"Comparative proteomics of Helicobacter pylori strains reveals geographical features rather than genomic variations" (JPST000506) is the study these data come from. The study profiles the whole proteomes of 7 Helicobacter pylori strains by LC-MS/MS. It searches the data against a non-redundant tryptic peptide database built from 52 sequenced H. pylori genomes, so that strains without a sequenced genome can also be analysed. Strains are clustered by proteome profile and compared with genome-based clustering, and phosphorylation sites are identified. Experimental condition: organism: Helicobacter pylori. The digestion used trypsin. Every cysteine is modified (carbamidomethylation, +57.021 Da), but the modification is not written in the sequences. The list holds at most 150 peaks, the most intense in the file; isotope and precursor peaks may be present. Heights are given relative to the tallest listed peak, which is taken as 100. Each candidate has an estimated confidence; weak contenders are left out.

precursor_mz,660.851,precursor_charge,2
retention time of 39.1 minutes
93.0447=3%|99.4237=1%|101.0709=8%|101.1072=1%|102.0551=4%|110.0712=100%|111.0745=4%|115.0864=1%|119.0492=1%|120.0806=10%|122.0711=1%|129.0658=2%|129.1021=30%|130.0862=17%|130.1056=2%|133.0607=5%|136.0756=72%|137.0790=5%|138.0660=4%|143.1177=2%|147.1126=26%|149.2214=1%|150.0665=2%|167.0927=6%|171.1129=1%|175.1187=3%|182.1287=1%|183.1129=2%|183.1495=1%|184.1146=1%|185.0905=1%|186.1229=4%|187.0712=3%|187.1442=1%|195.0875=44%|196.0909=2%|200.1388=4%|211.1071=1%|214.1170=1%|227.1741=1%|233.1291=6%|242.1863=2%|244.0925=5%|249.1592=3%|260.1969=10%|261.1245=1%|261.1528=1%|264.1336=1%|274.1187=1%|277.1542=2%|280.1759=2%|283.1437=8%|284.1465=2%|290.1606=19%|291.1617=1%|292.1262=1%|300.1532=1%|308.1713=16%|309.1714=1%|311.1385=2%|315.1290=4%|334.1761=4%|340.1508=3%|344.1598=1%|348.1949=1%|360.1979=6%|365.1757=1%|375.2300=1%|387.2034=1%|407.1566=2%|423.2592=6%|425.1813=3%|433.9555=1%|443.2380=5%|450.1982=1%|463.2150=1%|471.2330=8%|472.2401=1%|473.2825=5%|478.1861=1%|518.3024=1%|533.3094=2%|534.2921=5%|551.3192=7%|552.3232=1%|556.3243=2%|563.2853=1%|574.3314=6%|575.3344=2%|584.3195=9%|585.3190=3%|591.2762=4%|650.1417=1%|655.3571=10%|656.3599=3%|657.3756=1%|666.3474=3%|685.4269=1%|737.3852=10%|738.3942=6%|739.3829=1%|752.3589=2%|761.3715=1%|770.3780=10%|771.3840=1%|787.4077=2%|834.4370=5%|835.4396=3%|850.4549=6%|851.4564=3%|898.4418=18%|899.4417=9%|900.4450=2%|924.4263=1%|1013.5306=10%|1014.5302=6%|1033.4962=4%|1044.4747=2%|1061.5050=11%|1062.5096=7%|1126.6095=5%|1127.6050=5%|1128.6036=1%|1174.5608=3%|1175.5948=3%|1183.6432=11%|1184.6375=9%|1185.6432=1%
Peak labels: 147.1126 is y1, 260.1969 is y2, 423.2592 is y3, 551.3192 is y4, 666.3474 is y5, 737.3852 is y6, 1013.5306 is y8, 1126.6095 is y9, 1183.6432 is y10, 195.0875 is b2, 308.1713 is b3, 471.2330 is b4, 584.3195 is b5, 655.3571 is b6, 770.3780 is b7, 898.4418 is b8, 1061.5050 is b9, 129.1021 is y1-H2O, 130.0862 is y1-NH3, 242.1863 is y2-H2O, 533.3094 is y4-H2O, 534.2921 is y4-NH3, 290.1606 is b3-H2O, 1044.4747 is b9-NH3, 167.0927 is a2, 280.1759 is a3, 443.2380 is a4, 556.3243 is a5, 143.1177 is int(GL-CO), 171.1129 is int(GL), 187.0712 is int(AD), 244.0925 is int(DQ), 249.1592 is int(LY-CO), 277.1542 is int(LY), 300.1532 is int(LAD), 315.1290 is int(ADQ), 334.1761 is int(GLY), 407.1566 is int(DQY), 463.2150 is int(YLAD), 101.0709 is imm. Q, 101.1072 is imm. K, 110.0712 is imm. H, 136.0756 is imm. Y, 111.0745 is imm. H iso1, 130.1056 is y1-H2O iso1, 137.0790 is imm. Y iso1, 196.0909 is b2 iso1, 291.1617 is b3-H2O iso1, 309.1714 is b3 iso1, 472.2401 is b4 iso1, 552.3232 is y4 iso1, 585.3190 is b5 iso1, 656.3599 is b6 iso1, 738.3942 is y6 iso1, 771.3840 is b7 iso1, 899.4417 is b8 iso1, 900.4450 is b8 iso2, 1014.5302 is y8 iso1, 1062.5096 is b9 iso1, 1127.6050 is y9 iso1, 1128.6036 is y9 iso2, 1184.6375 is y10 iso1, 1185.6432 is y10 iso2
Match: HGLYLADQYIK - 99%
Molecular formula: C62H93N15O17
Calculated monoisotopic mass: 1319.6874 Da
Share of listed intensity explained: 79%
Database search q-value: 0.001